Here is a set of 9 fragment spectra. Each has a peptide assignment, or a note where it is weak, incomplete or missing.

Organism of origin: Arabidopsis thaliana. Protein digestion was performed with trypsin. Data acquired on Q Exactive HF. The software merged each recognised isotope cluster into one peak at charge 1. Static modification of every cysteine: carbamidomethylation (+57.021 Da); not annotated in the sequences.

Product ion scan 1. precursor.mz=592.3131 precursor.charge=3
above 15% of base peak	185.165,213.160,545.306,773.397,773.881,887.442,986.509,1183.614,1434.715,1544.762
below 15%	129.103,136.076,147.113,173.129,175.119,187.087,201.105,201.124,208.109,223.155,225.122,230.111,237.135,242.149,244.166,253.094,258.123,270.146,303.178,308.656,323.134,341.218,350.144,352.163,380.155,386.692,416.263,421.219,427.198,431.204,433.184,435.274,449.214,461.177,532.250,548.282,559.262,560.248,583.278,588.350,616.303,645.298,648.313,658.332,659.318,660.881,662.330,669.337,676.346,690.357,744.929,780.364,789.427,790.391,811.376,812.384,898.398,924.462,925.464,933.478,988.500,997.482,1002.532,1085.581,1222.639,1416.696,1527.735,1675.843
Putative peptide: VIQPDHVVNPMEIQR, 99%
Fragment assignments: y13-18 at 1544.762 | a2 at 185.165 | y12 at 1434.715 | y8 at 986.509 | y7 at 887.442 | y4 at 545.306 | b2 at 213.160 | y6 at 773.397 | y10 at 1222.639 | y5 at 676.346 | y1 at 175.119 | internal PDHV at 449.214 | y5-17 at 659.318 | internal PDH at 350.144 | y9 at 1085.581 | y3 at 416.263 | b3 at 341.218 | b9 at 1002.532 | internal PDHVVN at 662.330 | internal PDHVV at 548.282 | internal IQ at 242.149 | b6 at 690.357 | y12-18 at 1416.696 | y11^2 at 669.337 | internal HV at 237.135 | b7 at 789.427 | y2 at 303.178 | y5-18 at 658.332 | internal DHV at 352.163 | internal DH at 253.094

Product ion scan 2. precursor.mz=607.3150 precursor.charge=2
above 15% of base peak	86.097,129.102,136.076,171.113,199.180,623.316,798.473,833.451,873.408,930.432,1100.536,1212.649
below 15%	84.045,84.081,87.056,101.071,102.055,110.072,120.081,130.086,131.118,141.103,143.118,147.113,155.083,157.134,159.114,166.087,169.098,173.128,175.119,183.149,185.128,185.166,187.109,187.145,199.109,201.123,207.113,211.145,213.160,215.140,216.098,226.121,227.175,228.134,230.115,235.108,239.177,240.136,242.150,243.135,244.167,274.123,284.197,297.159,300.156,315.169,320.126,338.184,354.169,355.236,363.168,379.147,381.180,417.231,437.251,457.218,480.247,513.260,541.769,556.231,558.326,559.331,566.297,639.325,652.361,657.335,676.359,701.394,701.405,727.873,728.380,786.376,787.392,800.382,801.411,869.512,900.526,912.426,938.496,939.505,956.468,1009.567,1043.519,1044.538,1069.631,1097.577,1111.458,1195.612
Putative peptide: IGLGSYGEVYR, 50%; IGIGSYGEVYR, 50%
The sequence fits with Ile and with Leu.
Fragment assignments under the best match: immonium L/I at 86.097 | y8 at 930.432 | y10 at 1100.536 | y5 at 623.316 | b2 at 171.113 | immonium Y at 136.076 | y7 at 873.408 | y1 at 175.119 | a2 at 143.118 | y6 at 786.376 | y3 at 437.251 | immonium E-18 at 84.045 | y9 at 1043.519 | internal GLG at 228.134 | immonium E at 102.055 | y2 at 338.184 | b3 at 284.197 | internal GLGS at 315.169 | y10-18^2 at 541.769 | y8-18 at 912.426 | y4 at 566.297 | y9-18^2 at 513.260

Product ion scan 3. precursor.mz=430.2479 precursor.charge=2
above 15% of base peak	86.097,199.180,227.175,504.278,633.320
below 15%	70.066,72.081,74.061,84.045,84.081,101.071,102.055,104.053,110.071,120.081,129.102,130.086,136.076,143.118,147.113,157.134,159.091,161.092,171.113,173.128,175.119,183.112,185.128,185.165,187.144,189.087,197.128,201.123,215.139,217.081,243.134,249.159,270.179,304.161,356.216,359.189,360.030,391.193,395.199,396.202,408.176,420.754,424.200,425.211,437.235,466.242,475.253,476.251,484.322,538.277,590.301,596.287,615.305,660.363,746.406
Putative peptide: LLEISER, 99%
Fragment assignments: immonium L/I at 86.097 | a2 at 199.180 | y5 at 633.320 | b2 at 227.175 | y4 at 504.278 | internal IS-28 at 173.128 | y3 at 391.193 | y1 at 175.119 | y6 at 746.406 | internal LE-28 at 215.139 | internal LE at 243.134 | y5-18 at 615.305 | internal IS at 201.123 | b3 at 356.216 | immonium E at 102.055 | internal SE at 217.081 | internal SE-28 at 189.087 | immonium E-18 at 84.045 | internal IS-18 at 183.112 | y2 at 304.161

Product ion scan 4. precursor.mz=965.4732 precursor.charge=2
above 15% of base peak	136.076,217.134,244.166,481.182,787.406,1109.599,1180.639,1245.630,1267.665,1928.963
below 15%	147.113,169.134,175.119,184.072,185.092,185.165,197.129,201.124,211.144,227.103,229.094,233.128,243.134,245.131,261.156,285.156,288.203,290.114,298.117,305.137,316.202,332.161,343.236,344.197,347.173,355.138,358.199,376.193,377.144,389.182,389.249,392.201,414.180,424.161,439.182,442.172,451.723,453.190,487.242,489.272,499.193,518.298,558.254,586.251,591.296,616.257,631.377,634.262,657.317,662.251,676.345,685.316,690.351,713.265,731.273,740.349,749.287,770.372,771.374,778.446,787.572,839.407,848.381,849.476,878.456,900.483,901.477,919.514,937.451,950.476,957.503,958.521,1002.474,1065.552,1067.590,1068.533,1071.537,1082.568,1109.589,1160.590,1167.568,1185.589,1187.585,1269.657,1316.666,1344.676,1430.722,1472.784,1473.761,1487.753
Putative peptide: (pyro)-QTEPFVYYCGVFLVPK, 99%
Fragment assignments: y2 at 244.166 | y10 at 1245.630 | immonium Y at 136.076 | b5 at 586.251 | a5 at 558.254 | b4 at 439.182 | b6 at 685.316 | y9 at 1082.568 | y1 at 147.113 | y3 at 343.236 | b7 at 848.381 | y8 at 919.514 | y9-17 at 1065.552 | a2 at 185.092

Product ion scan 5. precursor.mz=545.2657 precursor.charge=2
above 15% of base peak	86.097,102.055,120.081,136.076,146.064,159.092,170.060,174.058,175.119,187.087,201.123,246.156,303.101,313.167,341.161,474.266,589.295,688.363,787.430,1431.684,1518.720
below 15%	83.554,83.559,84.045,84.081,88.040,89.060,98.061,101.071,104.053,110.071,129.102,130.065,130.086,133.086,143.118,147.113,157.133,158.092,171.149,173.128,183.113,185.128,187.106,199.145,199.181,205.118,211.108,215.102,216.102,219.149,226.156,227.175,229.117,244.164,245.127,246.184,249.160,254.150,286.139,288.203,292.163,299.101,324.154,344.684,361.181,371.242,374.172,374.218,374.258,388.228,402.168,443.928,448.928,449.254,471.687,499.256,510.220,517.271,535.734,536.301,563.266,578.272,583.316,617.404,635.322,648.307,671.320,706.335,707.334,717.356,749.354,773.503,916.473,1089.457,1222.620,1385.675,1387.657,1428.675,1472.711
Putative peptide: (ac)-MEVVDIDAR, 99%
Fragment assignments: immonium L/I at 86.097 | y6 at 688.363 | b2 at 303.101 | y5 at 589.295 | b1 at 174.058 | y2 at 246.156 | a1 at 146.064 | immonium E at 102.055 | internal EV-28 at 201.123 | y7 at 787.430 | y1 at 175.119 | y4 at 474.266 | b3 at 402.168 | immonium M at 104.053 | internal EV at 229.117 | y8 at 916.473 | y3 at 361.181 | immonium E-18 at 84.045 | internal VD at 215.102 | a3 at 374.172 | internal EV-18 at 211.108 | internal VD-28 at 187.106 | y6^2 at 344.684 | y1-17 at 158.092 | internal VV-28 at 171.149 | internal VV at 199.145 | immonium D at 88.040

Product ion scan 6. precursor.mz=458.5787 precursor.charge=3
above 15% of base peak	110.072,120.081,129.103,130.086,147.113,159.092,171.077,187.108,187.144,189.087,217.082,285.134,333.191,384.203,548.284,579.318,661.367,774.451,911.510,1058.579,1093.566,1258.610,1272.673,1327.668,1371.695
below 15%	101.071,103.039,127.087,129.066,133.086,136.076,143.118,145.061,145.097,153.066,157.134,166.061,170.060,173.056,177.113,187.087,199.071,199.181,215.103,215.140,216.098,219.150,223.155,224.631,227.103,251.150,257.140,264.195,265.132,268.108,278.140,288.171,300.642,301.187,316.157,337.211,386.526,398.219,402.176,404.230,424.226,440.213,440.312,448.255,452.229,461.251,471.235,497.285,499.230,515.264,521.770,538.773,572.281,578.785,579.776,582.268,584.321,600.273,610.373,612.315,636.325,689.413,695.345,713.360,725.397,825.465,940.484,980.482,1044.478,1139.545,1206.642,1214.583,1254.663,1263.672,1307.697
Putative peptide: TDVFHLISGAWK, 99%
Fragment assignments: y8 at 911.510 | y11 at 1272.673 | y7 at 774.451 | y6 at 661.367 | y5 at 548.284 | y9 at 1058.579 | immonium W at 159.092 | immonium H at 110.072 | a2 at 189.087 | b2 at 217.082 | internal FH at 285.134 | y1 at 147.113 | y2 at 333.191 | internal VFH at 384.203 | immonium F at 120.081 | y1-18 at 129.103 | y1-17 at 130.086 | internal DV-28 at 187.108 | internal GA at 129.066 | internal DVFH at 499.230 | y4 at 461.251 | internal HL at 251.150 | internal FHL at 398.219 | internal GA-28 at 101.071 | b5 at 600.273 | internal DV at 215.103 | internal FH-28 at 257.140 | internal VFHL at 497.285 | b2-18 at 199.071 | b6 at 713.360 | b5^2 at 300.642 | internal HL-28 at 223.155 | internal SG at 145.061 | y11-18 at 1254.663 | y3 at 404.230 | b5-18 at 582.268 | internal SGA at 216.098 | a5 at 572.281 | internal SGAW at 402.176 | b6-18 at 695.345

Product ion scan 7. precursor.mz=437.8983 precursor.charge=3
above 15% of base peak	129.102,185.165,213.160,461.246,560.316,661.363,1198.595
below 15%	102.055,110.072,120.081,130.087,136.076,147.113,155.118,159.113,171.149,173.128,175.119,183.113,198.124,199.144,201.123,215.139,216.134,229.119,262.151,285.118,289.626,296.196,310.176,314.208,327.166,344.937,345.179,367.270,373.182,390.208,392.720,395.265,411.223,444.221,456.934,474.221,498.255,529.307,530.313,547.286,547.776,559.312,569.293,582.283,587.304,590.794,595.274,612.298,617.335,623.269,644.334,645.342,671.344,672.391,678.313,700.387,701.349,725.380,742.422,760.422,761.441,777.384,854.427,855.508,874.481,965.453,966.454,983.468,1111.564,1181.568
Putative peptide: LSKEEINSTYK, 99%
Fragment assignments: y1-18 at 129.102 | y10 at 1198.595 | y5 at 612.298 | a2 at 173.128 | y8 at 983.468 | b2 at 201.123 | y4 at 498.255 | b5 at 587.304 | y10-17 at 1181.568 | y1 at 147.113 | a6 at 672.391 | immonium Y at 136.076 | y2 at 310.176 | y9 at 1111.564 | y6 at 725.380 | y3 at 411.223 | y7 at 854.427 | y1-17 at 130.087 | y5-17 at 595.274 | y10-18^2 at 590.794 | a5 at 559.312 | b2-18 at 183.113 | b5-18 at 569.293 | internal SKE at 345.179 | y8-18 at 965.453 | y9-17^2 at 547.776 | internal SKEE at 474.221 | immonium E at 102.055 | b6 at 700.387 | internal SKE-18 at 327.166

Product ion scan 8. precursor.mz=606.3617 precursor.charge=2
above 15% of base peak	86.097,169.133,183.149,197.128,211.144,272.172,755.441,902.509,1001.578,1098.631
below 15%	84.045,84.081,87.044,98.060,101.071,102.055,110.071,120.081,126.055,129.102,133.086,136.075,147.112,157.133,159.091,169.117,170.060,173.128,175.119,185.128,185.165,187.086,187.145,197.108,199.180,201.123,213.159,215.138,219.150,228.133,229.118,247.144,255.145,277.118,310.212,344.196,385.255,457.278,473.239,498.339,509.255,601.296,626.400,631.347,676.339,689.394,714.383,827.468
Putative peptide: IPVFEQLLPR, 99%
Fragment assignments: y9 at 1098.631 | y7 at 902.509 | y8 at 1001.578 | immonium L/I at 86.097 | internal PV-28 at 169.133 | internal PV at 197.128 | b2 at 211.144 | y2 at 272.172 | y6 at 755.441 | a2 at 183.149 | y5 at 626.400 | immonium F at 120.081 | y3 at 385.255 | internal PVF at 344.196 | y1 at 175.119 | b3 at 310.212 | y4 at 498.339 | b6 at 714.383 | internal PVFE at 473.239 | b7 at 827.468 | internal PVFEQ at 601.296 | immonium E at 102.055 | y2-17 at 255.145 | immonium E-18 at 84.045 | internal VF-28 at 219.150 | internal FE at 277.118 | immonium Q at 101.071 | b4 at 457.278 | internal VF at 247.144

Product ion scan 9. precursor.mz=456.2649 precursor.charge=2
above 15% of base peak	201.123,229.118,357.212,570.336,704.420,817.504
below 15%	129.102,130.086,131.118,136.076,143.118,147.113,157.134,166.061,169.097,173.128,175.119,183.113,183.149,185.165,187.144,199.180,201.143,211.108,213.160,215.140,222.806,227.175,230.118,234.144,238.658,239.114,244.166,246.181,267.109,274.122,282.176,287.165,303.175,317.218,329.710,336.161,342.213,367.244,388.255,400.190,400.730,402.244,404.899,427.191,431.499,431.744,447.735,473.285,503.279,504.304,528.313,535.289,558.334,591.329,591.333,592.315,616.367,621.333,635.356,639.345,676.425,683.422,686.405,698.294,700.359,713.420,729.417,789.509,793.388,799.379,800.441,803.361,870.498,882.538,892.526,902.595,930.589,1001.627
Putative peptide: EVLPAVQR, 90%
Fragment assignments: y5 at 570.336 | a2 at 201.123 | b2 at 229.118 | y6 at 683.422 | y6^2 at 342.213 | y4 at 473.285 | y1 at 175.119 | y3 at 402.244 | b2-18 at 211.108 | y2 at 303.175